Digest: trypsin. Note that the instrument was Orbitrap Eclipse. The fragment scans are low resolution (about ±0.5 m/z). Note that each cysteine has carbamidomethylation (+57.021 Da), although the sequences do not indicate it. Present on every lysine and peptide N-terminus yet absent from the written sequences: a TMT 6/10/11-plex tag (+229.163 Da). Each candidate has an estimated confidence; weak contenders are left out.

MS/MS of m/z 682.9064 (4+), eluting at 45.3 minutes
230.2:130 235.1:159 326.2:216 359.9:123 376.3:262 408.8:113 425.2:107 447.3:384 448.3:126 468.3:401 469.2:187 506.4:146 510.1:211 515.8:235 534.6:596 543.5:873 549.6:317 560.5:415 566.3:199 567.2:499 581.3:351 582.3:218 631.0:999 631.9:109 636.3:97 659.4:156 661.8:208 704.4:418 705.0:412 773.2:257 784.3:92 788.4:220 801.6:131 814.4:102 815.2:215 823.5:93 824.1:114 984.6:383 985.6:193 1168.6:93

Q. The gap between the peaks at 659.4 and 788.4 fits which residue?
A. They sit 129.0 apart, and that matches glutamate (E) (residue mass 129.0).

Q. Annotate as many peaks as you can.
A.
y1	376.3
y2	447.3
y2 isotope	448.3
b5^2	510.1
b9^3	515.8
b10^3	549.6
y3	560.5
b6^2	566.3
b7^2	631.0
y4	659.4
y10^2	661.8
b8^2	704.4
b9^2	773.2
y5	788.4
b3-H2O	801.6
b10-H2O^2	814.4
b10^2	823.5
y7	984.6
y7 isotope	985.6
b17-NH3^2 or b17-H2O^2	1168.6

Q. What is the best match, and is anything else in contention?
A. KTMQALEFHTVPVEVLAK, very high

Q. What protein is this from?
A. Galectin-3-binding protein (Lgals3bp, Q07797), residues 376 to 393.

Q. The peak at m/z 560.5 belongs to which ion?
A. At m/z 560.5: y3, corresponding to the last 3 residues (LAK), charge 1+.

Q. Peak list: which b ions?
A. b5, b6, b7, b8, b9 and b10.